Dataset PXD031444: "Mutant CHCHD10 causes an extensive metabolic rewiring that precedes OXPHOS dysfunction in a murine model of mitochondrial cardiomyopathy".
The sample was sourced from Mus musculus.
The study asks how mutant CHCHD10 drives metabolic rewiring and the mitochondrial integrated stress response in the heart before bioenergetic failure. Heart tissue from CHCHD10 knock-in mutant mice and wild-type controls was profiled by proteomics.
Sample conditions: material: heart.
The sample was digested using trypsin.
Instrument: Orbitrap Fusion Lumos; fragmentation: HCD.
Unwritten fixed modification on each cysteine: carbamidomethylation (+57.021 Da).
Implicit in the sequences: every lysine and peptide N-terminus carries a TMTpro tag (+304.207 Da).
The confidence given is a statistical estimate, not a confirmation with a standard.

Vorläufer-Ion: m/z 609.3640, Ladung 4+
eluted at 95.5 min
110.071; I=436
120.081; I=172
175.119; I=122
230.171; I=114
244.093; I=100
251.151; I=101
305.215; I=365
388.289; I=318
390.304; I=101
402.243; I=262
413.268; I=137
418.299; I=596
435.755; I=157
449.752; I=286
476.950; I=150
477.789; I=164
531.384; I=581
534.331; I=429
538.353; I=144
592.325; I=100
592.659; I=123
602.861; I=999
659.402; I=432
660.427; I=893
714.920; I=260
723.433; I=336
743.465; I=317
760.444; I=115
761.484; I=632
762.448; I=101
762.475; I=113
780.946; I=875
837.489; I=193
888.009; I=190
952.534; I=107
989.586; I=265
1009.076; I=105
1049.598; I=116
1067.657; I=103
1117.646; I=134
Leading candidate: LLETIDQLHLEFAKR (prob. 99%)
Modified residues: only the fixed ones | Chemical formula: C99[13C]14H186N24[15N]4O30 | Calculated mass: 2433.4241 Da | Explained intensity: 78% | Backbone bonds with an ion: 12 of 14 | Source protein: Alpha-actinin-2 (Actn2, Q9JI91) | Residues: 510-524 | Organism: Mus musculus | Precursor neutral mass: 2433.427 Da | Stretches of unproven order: F12-K14
Peak annotations:
110.071	immonium H
120.081	immonium F
175.119	y1
244.093	int. DQ
251.151	int. LH
305.215	whole tag
390.304	a1
402.243	y7+++
413.268	y4++
418.299	b1
477.789	y5++
531.384	b2
534.331	y6++
602.861	y7++
659.402	y8++
660.427	b3
714.920	y9-NH3++
723.433	y9++
743.465	b4-H2O
780.946	y10++
837.489	y11++
888.009	y12++
952.534	y13++
989.586	b6
1009.076	y14++
1067.657	y6
1117.646	b7